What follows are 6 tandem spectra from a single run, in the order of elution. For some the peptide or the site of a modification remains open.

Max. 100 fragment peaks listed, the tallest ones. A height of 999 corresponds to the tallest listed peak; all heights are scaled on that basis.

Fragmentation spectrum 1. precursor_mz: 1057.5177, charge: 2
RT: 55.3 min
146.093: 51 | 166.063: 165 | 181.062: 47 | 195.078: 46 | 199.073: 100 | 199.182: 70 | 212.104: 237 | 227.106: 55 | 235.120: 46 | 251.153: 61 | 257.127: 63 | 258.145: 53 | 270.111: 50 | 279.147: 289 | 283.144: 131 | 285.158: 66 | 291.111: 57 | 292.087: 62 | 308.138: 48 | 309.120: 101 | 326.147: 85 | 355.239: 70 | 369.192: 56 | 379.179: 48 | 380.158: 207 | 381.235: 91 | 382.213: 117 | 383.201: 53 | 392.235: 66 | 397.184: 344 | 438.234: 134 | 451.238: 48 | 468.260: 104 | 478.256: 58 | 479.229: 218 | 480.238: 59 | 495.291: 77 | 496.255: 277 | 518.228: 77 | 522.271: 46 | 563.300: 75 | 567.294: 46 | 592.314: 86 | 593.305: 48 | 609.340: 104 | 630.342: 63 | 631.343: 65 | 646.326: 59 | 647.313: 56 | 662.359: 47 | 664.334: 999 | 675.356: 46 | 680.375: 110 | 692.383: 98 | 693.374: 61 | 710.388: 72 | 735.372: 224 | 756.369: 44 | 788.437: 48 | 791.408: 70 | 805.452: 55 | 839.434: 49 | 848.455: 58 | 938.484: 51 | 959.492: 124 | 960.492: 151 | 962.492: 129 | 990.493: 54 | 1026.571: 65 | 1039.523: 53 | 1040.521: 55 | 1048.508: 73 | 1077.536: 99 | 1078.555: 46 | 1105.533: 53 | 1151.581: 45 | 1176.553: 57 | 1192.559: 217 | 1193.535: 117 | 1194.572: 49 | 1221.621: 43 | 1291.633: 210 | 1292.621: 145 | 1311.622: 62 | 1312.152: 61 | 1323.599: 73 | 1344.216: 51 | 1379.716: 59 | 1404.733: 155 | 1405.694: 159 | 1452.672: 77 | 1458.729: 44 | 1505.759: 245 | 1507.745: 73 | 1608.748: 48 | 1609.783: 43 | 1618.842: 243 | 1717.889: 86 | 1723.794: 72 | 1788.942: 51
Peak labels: y3 at 381.235 | y6 at 756.369 | y8 at 990.493 | y9 at 1105.533 | y10 at 1176.553 | y11 at 1323.599 | y12 at 1452.672 | y14 at 1608.748 | b1 at 166.063 | b2 at 279.147 | b3 at 392.235 | b5 at 563.300 | b6 at 662.359 | b7 at 791.408 | b8 at 938.484 | b9-18^2 at 496.255 | b11-17 at 1194.572 | a2 at 251.153 | prec-18^2 at 1048.508
Top candidate: (+27.99)-HLLNGVEFADSFNFNPHK
Estimated probability: 85%
Could also be: none of these, 15%
Molecular formula: C97H136N26O28; Bond coverage: 12 of 17; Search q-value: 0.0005; Protein: Aromatic-L-amino-acid decarboxylase (DDC, P20711); Species: Homo sapiens

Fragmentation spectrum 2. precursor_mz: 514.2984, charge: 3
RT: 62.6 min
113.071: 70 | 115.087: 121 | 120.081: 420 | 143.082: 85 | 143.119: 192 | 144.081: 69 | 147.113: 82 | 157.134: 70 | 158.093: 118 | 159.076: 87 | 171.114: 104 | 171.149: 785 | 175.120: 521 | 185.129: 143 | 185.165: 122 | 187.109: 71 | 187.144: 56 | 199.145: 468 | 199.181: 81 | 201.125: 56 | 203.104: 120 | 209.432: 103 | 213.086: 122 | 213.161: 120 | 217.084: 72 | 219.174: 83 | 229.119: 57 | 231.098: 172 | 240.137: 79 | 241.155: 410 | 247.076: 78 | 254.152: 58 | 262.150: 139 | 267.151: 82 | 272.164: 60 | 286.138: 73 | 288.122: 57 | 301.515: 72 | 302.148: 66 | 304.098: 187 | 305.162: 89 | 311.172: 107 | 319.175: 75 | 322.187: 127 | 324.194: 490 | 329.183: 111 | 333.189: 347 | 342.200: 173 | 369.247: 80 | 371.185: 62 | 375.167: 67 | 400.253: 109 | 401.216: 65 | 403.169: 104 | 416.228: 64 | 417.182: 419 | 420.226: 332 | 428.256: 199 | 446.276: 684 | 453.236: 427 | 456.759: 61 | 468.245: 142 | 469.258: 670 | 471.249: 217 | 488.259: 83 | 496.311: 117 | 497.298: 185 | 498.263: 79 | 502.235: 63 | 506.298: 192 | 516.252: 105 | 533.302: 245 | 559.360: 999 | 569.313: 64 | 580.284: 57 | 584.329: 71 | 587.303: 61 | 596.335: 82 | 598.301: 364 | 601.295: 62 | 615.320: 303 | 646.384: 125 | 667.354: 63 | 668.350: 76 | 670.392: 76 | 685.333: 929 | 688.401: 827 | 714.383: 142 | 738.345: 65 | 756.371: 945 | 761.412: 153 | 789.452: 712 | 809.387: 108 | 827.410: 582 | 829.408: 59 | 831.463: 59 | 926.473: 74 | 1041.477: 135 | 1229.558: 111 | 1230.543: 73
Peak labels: y1 at 175.120 | y3 at 319.175 | y4 at 420.226 | y5 at 533.302 | y5^2 at 267.151 | y6 at 646.384 | y7 at 761.412 | b1 at 171.114 | b2 at 272.164 | b3 at 329.183 | b4 at 428.256 | b6 at 596.335 | y1-17 at 158.093 | y3-17 at 302.148 | b2-18 at 254.152 | b3-18 at 311.172 | a1 at 143.119
Top candidate: (+57.02)-LTGVPAALDLITSGR
Estimated probability: 40%
Could also be: none of these, 60%

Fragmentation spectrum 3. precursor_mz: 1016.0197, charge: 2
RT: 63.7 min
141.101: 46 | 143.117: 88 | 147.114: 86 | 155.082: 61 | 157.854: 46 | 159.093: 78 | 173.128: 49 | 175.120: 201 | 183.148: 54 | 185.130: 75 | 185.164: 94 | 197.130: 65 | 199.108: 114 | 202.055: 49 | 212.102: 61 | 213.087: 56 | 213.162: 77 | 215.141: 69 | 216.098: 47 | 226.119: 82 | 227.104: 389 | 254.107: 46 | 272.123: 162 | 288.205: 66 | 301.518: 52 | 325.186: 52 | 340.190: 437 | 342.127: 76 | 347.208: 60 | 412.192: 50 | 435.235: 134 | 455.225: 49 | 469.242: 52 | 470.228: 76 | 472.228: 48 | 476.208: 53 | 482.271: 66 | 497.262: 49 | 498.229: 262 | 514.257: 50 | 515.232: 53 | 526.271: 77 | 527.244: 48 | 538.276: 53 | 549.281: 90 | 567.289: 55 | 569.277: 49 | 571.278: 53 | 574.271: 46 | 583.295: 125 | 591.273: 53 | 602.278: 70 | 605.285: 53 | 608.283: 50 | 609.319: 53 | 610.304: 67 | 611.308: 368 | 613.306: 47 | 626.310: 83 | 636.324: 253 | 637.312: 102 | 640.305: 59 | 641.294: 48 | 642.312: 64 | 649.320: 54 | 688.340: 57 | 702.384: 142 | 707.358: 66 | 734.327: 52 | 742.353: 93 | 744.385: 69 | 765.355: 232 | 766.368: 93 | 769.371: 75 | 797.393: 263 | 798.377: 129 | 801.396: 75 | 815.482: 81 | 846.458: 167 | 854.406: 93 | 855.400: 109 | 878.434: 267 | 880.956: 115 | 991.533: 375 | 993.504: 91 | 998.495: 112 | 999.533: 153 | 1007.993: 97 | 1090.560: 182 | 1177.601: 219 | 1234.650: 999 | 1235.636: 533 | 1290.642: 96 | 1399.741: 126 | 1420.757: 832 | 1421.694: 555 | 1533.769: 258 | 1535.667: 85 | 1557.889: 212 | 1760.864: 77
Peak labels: y1 at 175.120 | y3 at 435.235 | y4 at 549.281 | y5 at 636.324 | y6 at 765.355 | y7 at 878.434 | y8 at 991.533 | y10 at 1177.601 | y11 at 1234.650 | y12 at 1420.757 | b2 at 272.123 | b4 at 498.229 | b5 at 611.308 | b6 at 797.393 | b7 at 854.406 | y11-17^2 at 609.319 | a4 at 470.228 | int(PEL) at 340.190 | int(PELW) at 526.271 | int(PELWG) at 583.295 | immonium W at 159.093
Top candidate: K(+27.99)DPELWGSVLLESNPYR
Estimated probability: 85%
Could also be: none of these, 15%
Molecular formula: C92H139N23O29; Bond coverage: 12 of 16; Protein: Clathrin heavy chain 1 (CLTC, Q00610); Species: Homo sapiens

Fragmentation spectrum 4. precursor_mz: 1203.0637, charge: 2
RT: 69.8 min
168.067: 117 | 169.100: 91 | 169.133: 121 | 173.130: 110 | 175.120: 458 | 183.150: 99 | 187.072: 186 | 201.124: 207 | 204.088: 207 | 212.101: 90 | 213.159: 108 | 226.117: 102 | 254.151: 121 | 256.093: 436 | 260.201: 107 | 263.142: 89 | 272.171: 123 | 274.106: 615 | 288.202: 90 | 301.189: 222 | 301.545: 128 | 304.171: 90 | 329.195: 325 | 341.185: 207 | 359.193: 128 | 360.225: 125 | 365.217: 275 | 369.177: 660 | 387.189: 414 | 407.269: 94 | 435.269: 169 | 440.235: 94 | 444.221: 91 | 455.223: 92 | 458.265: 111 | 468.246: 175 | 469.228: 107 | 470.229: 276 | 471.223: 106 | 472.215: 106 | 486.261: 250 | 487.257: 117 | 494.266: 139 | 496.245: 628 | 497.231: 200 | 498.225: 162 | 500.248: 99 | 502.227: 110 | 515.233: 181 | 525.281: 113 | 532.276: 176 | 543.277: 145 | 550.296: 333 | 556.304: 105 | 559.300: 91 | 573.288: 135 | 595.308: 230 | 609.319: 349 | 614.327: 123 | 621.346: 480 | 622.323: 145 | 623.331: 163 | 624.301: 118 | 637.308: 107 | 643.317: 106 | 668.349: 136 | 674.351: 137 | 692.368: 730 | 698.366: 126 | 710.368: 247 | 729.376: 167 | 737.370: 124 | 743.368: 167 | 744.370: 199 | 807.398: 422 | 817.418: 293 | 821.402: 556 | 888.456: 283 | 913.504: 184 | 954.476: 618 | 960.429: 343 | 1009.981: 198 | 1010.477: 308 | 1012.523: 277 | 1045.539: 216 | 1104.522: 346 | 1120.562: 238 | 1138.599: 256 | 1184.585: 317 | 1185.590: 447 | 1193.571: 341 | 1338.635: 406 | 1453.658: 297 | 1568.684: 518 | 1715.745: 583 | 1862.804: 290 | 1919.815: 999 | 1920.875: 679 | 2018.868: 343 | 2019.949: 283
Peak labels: y2 at 260.201 | y3 at 407.269 | y5 at 623.331 | y6 at 817.418 | y7 at 888.456 | y9 at 1104.522 | y11 at 1338.635 | y12 at 1453.658 | y13 at 1568.684 | y14 at 1715.745 | y15 at 1862.804 | y16 at 1919.815 | y16^2 at 960.429 | b2 at 187.072 | b3 at 274.106 | b4 at 387.189 | b5 at 486.261 | b6 at 543.277 | b3-18 at 256.093 | b4-18 at 369.177 | b5-18 at 468.246 | a4 at 359.193
Top candidate: DASIVGFFDDSFSEAH(+57.02)SEFLK
Estimated probability: 90%
Molecular formula: C109H153N25O37; Bond coverage: 15 of 20; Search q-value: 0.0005; Protein: Protein disulfide-isomerase A3 (PDIA3, P30101); Species: Homo sapiens

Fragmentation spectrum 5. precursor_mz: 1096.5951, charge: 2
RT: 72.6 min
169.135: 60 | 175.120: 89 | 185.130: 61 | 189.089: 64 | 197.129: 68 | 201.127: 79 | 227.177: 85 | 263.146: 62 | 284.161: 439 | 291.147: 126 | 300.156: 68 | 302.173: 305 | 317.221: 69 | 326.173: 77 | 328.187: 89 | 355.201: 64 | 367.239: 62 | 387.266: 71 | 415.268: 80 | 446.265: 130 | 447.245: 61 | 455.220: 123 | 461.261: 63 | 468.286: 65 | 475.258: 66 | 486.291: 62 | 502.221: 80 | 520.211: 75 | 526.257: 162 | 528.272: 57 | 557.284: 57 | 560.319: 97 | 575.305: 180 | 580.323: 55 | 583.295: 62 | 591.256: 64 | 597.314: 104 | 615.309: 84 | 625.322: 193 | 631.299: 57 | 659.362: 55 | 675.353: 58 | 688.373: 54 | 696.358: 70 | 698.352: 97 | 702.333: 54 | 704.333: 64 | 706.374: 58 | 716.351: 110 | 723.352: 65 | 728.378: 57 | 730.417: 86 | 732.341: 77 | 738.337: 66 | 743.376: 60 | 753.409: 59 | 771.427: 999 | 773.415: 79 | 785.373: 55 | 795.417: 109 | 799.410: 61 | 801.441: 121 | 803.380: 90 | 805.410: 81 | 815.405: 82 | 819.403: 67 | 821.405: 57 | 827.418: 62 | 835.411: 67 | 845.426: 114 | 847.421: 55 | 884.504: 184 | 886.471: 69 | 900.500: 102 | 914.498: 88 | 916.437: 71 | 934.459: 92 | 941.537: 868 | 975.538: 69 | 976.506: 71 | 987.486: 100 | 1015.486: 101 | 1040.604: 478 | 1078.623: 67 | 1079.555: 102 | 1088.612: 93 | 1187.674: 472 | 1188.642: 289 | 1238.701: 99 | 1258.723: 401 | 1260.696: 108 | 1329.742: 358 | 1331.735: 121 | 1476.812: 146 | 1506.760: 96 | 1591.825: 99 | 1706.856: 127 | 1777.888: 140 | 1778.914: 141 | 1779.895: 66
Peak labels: y3 at 317.221 | y4 at 446.265 | y5 at 575.305 | y7 at 771.427 | y8 at 884.504 | y9 at 941.537 | y10 at 1040.604 | y11 at 1187.674 | y12 at 1258.723 | y13 at 1329.742 | y14 at 1476.812 | y15 at 1591.825 | y16 at 1706.856 | y17 at 1777.888 | b2 at 189.089 | b3 at 302.173 | b5 at 486.291 | b7 at 716.351 | b9 at 934.459 | y5-18 at 557.284 | y7-18 at 753.409 | y16-17^2 at 845.426 | b3-18 at 284.161 | b5-18 at 468.286 | b9-18 at 916.437 | b10-18 at 987.486 | int(PV-28) at 169.135 | int(IA) at 185.130 | int(PV) at 197.129 | int(II) at 227.177 | int(IAD) at 300.156 | int(PVE) at 326.173 | int(VGLP) at 367.239 | int(PVEEA) at 526.257 | int(PVEEAV) at 625.322
Top candidate: TSIIADDFAAFVGLPVEEAVK
Estimated probability: 90%
Molecular formula: C101H158N22O32; Bond coverage: 16 of 20; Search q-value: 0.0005; Protein: COP9 signalosome complex subunit 8 (COPS8, Q99627); Species: Homo sapiens

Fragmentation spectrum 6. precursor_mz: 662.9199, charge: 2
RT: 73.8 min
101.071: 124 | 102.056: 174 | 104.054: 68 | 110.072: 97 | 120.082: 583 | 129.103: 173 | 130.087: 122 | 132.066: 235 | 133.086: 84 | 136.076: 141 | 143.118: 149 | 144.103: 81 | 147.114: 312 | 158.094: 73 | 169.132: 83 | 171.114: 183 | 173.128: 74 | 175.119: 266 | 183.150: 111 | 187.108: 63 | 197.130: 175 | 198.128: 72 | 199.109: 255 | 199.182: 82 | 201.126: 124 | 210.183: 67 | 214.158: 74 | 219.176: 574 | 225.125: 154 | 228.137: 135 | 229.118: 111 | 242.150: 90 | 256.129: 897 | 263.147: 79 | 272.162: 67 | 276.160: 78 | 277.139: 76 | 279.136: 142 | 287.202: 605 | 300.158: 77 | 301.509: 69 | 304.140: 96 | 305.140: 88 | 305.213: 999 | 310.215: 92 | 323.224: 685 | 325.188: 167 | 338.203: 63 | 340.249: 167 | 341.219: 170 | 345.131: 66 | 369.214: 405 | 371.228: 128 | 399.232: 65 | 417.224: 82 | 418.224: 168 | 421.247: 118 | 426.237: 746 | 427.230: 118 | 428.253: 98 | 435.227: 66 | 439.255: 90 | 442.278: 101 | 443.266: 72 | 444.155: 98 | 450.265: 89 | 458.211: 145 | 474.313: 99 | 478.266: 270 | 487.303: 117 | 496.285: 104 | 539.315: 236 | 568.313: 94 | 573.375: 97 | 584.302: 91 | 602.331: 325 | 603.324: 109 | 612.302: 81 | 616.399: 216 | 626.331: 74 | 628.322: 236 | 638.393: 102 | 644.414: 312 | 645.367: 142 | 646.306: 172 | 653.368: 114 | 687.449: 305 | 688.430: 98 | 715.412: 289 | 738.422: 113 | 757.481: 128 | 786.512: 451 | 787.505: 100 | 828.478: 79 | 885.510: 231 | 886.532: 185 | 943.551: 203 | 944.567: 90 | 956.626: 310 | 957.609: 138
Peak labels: y1 at 147.114 | y6 at 616.399 | y7 at 687.449 | y8 at 786.512 | y10 at 956.626 | b2 at 199.109 | b3 at 256.129 | b4 at 369.214 | b5 at 426.237 | b6 at 539.315 | b7 at 638.393 | y1-18 at 129.103 | y1-17 at 130.087 | a2 at 171.114 | a3 at 228.137 | a4 at 341.219 | int(GSLL) at 371.228
Top candidate: (+27.99)-GLGLGIVAGSLLVK
Estimated probability: 90%
Molecular formula: C61H109N15O17; Bond coverage: 8 of 13; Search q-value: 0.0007; Protein: Mannose-P-dolichol utilization defect 1 protein (MPDU1, O75352); Species: Homo sapiens

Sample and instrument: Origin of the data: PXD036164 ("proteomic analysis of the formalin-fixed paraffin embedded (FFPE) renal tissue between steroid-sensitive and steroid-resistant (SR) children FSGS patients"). The analysed material came from Homo sapiens. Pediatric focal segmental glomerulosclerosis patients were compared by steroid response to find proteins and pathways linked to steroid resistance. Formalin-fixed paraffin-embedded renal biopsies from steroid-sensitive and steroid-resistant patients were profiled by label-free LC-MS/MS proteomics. Digestion: trypsin. Data were collected with HCD fragmentation on Q Exactive HF.